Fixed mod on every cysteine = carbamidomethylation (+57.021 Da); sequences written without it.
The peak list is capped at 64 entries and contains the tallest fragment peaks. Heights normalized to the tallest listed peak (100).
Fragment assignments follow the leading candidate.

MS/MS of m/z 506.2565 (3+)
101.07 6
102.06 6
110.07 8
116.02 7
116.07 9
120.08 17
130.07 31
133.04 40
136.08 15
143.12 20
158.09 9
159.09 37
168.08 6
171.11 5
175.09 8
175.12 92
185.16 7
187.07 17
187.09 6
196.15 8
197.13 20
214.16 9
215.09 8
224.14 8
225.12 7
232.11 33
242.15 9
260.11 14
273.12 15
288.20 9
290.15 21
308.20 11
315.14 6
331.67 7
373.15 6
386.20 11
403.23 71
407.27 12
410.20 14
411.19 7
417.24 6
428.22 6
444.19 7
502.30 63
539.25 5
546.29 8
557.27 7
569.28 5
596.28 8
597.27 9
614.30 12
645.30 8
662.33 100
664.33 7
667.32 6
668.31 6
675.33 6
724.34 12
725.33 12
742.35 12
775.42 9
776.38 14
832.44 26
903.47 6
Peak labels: [(101.07, "a1"), (102.06, "imm E"), (133.04, "imm C(cam)"), (143.12, "internal LG-CO"), (158.09, "y1-NH3"), (159.09, "imm W"), (171.11, "internal LG"), (175.12, "y1"), (187.07, "internal GE"), (214.16, "a2"), (224.14, "b2-H2O"), (225.12, "b2-NH3"), (232.11, "internal CV-CO"), (242.15, "b2"), (260.11, "internal CV"), (273.12, "y2-NH3"), (290.15, "y2"), (315.14, "internal WAG"), (331.67, "y5++"), (373.15, "internal GEW"), (386.20, "y3-NH3"), (403.23, "y3"), (410.20, "b4-H2O"), (411.19, "b4-NH3"), (428.22, "b4"), (444.19, "internal GEWA"), (502.30, "y4"), (596.28, "b5-H2O"), (597.27, "b5-NH3"), (614.30, "b5"), (645.30, "y5-NH3"), (662.33, "y5"), (667.32, "b6-H2O"), (668.31, "b6-NH3"), (724.34, "b7-H2O"), (725.33, "b7-NH3"), (775.42, "y6"), (832.44, "y7"), (903.47, "y8")]
Call: QLGEWAGLCVLDR
Assignment confidence: 0.99
Other contenders: none close
Elemental formula: C66H105N19O20S; Explained intensity: 75%; Cleavages seen: 10 of 12; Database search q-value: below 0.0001; From protein: 40S ribosomal protein S12 (NCU06432, Q7RV74); Residues: 99-111; Organism: Neurospora crassa; Measured neutral mass: 1515.748 Da; Stretches of unproven order: Q1-L2, G3-E4

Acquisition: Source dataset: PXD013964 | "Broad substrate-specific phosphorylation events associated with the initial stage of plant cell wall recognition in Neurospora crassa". Source organism: Neurospora crassa. Digestion was done with trypsin. For these measurements the instrument was Q Exactive.